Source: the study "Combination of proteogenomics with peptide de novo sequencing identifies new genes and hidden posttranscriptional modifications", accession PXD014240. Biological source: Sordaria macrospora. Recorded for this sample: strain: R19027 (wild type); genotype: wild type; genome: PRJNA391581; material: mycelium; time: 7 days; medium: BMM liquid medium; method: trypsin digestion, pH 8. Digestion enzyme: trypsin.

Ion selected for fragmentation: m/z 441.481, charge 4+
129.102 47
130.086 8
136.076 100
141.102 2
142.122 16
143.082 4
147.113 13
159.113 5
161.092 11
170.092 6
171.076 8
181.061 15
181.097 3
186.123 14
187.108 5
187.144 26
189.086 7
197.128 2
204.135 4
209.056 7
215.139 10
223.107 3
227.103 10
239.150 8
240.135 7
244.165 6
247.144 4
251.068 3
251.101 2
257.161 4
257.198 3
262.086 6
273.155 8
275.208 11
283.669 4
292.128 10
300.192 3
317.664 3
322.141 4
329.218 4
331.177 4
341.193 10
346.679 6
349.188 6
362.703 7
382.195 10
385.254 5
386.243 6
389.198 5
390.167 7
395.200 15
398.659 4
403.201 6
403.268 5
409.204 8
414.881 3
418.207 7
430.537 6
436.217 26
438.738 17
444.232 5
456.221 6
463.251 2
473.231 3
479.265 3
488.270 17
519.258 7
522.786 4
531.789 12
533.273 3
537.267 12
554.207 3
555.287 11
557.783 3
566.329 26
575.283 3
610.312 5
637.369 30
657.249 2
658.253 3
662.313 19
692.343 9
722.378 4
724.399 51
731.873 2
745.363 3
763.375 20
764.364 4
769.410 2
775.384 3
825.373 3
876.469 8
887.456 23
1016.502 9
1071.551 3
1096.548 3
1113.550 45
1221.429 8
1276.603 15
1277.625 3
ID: ITSGKYPEYSAYQKK, probability 99%
Calculated monoisotopic mass: 1761.8938 Da
Matched intensity: 57%
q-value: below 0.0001
Protein: DUF1295-domain-containing protein (SMACR_00167, A0A8S8ZFG2)
Species: Sordaria macrospora
Measured neutral mass: 1761.895 Da
Order not fixed by the main ion series: I1-T2, S3-Y6
Peak annotations: y1 147.113, y2 275.208, y3 403.268, y4 566.329, y4^2 283.669, y5 637.369, y6 724.399, y6^2 362.703, y7 887.456, y7^2 444.232, y8 1016.502, y9 1113.550, b2 215.139, y1-18 129.102, y1-17 130.086, y2-18 257.198, y3-18 385.254, y3-17 386.243, b2-18 197.128, a2 187.144, TS-28 internal 161.092, TS-18 internal 171.076, GK internal 186.123, TS internal 189.086, YS-28 internal 223.107, PE internal 227.103, YS internal 251.101, QK internal 257.161, SGK internal 273.155, YQ internal 292.128, YSA internal 322.141, GKY internal 349.188, YPE internal 390.167, SGKY internal 436.217, immonium Y 136.076